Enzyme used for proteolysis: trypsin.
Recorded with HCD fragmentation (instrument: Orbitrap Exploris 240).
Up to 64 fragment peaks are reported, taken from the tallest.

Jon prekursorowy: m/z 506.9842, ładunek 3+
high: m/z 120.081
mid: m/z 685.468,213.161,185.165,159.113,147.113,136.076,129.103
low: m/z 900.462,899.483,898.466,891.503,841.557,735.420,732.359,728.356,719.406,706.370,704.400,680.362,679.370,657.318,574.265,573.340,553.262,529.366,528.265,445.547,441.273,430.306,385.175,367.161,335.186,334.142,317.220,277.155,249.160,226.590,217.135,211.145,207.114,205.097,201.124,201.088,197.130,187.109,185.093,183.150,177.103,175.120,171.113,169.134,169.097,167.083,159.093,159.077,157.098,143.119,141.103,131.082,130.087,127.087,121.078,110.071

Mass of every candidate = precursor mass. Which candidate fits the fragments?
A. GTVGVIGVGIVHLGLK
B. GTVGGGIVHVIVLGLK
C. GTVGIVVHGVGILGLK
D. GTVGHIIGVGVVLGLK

(D)

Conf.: 0.99
Matched peaks: immonium H 110.07, y1-H2O 129.10, y1-NH3 130.09, a2 131.08, y1 147.11, b2 159.08, y3^2 159.11, y3 317.22, y4 430.31, y5 529.37, y7 685.47, b8 735.42, y9 841.56, b10 891.50